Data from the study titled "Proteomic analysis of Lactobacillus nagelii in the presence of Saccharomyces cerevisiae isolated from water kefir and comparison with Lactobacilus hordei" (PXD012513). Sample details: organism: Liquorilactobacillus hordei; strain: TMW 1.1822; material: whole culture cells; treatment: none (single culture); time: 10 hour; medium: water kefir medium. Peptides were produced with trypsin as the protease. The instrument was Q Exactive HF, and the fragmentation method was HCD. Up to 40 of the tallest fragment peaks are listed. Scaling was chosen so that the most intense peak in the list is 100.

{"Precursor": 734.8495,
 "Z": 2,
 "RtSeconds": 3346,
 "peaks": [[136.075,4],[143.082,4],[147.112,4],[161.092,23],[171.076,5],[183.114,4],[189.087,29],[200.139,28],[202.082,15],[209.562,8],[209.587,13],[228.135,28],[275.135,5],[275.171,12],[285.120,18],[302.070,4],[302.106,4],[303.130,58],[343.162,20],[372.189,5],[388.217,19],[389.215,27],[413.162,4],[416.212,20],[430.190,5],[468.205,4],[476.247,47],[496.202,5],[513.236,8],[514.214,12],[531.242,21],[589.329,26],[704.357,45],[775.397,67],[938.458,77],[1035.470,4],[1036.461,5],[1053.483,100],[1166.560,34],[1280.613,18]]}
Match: TSNLDYADLSNQK (confident, 99%)
Mods: none
Chemical formula: C61H97N17O25
Monoisotopic mass: 1467.6842 Da
Mass error: +0.2 ppm
Cleavages seen: 11 of 12
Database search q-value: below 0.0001
Protein: Uncharacterized protein (BSQ50_12150, A0A3Q8CVT1)
Protein's organism: Liquorilactobacillus nagelii
Neutral mass: 1467.684 Da
Interpreted peaks: [(136.075, "immonium Y"), (147.112, "y1"), (161.092, "a2"), (171.076, "b2-H2O"), (189.087, "b2"), (200.139, "NL-CO internal"), (202.082, "SN internal"), (228.135, "NL internal"), (275.135, "a3"), (275.171, "y2"), (285.120, "b3-H2O"), (303.130, "b3"), (343.162, "NLD internal"), (372.189, "y3-NH3"), (388.217, "a4"), (389.215, "y3"), (416.212, "b4"), (430.190, "SNLD internal"), (476.247, "y4"), (514.214, "b5-NH3"), (531.242, "b5"), (589.329, "y5"), (704.357, "y6"), (775.397, "y7"), (938.458, "y8"), (1035.470, "y9-H2O"), (1036.461, "y9-NH3"), (1053.483, "y9"), (1166.560, "y10"), (1280.613, "y11")]